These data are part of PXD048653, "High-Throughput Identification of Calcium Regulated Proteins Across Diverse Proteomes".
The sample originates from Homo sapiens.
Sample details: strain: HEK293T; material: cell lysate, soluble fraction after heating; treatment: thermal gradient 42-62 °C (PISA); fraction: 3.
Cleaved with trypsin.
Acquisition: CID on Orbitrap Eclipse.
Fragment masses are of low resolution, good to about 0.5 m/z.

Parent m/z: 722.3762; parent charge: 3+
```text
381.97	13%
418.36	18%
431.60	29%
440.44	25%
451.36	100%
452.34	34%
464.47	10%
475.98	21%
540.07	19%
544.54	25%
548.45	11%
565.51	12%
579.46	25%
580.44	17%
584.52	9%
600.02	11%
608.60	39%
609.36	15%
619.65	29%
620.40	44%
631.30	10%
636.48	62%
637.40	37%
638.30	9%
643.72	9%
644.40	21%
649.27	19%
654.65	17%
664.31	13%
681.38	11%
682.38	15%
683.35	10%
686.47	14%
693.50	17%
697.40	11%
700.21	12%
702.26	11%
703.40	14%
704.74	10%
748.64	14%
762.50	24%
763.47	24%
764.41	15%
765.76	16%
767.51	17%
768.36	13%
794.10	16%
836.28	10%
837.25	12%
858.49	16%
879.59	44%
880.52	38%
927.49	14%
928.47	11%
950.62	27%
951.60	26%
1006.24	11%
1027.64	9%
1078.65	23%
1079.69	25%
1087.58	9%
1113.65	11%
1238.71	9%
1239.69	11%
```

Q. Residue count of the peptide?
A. Residues: 13.

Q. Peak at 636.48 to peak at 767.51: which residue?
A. That is a gap of 131.03, so it matches methionine (M) (residue mass 131.04).

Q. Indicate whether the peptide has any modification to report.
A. Yes: a TMTpro tag on the N-terminus, carbamidomethylation on C8, carbamidomethylation on C9 and a TMTpro tag on K13.

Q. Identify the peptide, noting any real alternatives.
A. (+304.21)-LFQSVAQC(+57.02)C(+57.02)MGQK(+304.21)
Match probability: 99%

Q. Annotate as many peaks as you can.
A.
  451.36 y1
  579.46 y2
  636.48 y3
  767.51 y4
  927.49 y5
  464.47 y5^2+
  1087.58 y6
  544.54 y6^2+
  608.60 y7^2+
  418.36 b1
  565.51 b2
  879.59 b5
  950.62 b6
  475.98 b6^2+
  1078.65 b7
  540.07 b7^2+
  1238.71 b8
  794.10 b11^2+
  762.50 b4-18
  763.47 b4-17
  693.50 b3 or y9^2+
  452.34 y1 isotope
  764.41 b4-17 isotope

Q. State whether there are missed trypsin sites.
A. Missed cleavages: none.